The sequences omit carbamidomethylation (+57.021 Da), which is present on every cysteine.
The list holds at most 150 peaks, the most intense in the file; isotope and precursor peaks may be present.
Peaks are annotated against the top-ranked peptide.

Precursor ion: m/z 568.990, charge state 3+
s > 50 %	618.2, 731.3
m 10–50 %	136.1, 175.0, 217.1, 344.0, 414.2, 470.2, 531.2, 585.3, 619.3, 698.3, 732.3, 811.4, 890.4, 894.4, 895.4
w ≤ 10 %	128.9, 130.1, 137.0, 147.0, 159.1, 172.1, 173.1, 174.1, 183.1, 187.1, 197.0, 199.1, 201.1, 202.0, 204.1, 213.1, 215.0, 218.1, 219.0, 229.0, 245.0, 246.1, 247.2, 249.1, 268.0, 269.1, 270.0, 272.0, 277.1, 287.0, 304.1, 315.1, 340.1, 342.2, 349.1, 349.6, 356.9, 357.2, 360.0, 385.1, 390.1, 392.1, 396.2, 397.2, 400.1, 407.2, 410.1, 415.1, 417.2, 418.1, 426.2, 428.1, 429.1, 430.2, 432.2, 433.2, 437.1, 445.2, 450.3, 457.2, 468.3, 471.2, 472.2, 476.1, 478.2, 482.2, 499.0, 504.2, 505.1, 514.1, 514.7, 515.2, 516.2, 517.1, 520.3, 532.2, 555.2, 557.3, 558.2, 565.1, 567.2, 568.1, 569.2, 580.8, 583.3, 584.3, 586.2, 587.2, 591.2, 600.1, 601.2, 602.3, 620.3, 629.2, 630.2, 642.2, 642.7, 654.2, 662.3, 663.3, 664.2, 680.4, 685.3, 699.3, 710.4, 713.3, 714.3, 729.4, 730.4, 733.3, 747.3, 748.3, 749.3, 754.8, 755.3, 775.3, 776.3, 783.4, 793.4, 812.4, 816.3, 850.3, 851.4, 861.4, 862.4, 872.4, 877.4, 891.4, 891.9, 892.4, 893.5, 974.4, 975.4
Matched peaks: y5 at 618.2; y6 at 731.3; imm(Y) at 136.1; y5+i at 619.3; b6 at 698.3; y4 at 531.2; b7 at 811.4; y6+i at 732.3; y7 at 894.4; y1 at 175.0; y7+i at 895.4; b4 at 470.2; b6+i at 699.3; y3 at 417.2; b7+i at 812.4; b5 at 583.3; b8 at 974.4; y4+i at 532.2; y2 at 304.1; b8+i at 975.4; b4+i at 471.2
Rank 1: LLKDIDLYLSNLER
Est. probability: 99%
Mods: none
Elemental formula: C77H129N19O24
Calculated monoisotopic mass: 1703.9458 Da
Matched intensity: 42%
Backbone bonds with an ion: 10 of 13
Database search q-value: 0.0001
Protein's organism: Trichodesmium erythraeum
Observed mass: 1703.948 Da
Residues the ladder does not order: L1-D4

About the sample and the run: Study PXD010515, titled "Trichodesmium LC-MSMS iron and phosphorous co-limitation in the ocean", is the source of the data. Biological source: Trichodesmium erythraeum IMS101. Recorded for this sample: strain: IMS101. Proteins were proteolysed with trypsin. The mass spectrometer was Orbitrap Fusion. Fragments were measured at unit resolution, so match them within 0.5 m/z.